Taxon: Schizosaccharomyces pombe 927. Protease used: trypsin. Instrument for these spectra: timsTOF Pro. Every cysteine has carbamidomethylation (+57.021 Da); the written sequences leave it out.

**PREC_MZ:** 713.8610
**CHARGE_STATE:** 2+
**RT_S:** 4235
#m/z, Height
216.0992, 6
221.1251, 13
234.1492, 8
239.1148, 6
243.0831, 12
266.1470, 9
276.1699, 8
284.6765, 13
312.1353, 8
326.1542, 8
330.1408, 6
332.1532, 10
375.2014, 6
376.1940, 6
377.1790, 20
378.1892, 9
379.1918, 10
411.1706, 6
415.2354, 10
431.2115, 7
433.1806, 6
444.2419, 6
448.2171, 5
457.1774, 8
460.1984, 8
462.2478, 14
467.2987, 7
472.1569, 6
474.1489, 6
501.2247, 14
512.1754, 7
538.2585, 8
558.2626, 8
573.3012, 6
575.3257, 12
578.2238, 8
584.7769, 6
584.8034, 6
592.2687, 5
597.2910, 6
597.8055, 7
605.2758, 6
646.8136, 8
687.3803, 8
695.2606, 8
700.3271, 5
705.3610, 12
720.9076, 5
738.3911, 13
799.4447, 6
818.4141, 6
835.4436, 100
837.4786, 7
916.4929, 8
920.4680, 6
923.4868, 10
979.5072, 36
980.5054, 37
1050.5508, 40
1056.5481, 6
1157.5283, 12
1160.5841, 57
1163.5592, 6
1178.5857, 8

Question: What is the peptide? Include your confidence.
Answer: TFQAGSPYLWTR, 99%

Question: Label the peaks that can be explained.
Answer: {"int(AGS)": 216.0992, "a2": 221.1251, "y2": 276.1699, "b3": 377.1790, "y3-H2O": 444.2419, "b4": 448.2171, "y3": 462.2478, "y4": 575.3257, "b6": 592.2687, "y5": 738.3911, "y6-NH3": 818.4141, "y6": 835.4436, "y8": 979.5072, "y8 iso1": 980.5054, "y9": 1050.5508, "y10-H2O": 1160.5841, "y10": 1178.5857}

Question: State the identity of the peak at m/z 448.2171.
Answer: The peak at m/z 448.2171 is the ion b4, which here means the first 4 residues (TFQA), charge 1+.

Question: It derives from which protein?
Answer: Small ribosomal subunit protein mS43 (SPBC16A3.14, O42919), residues 186 to 197.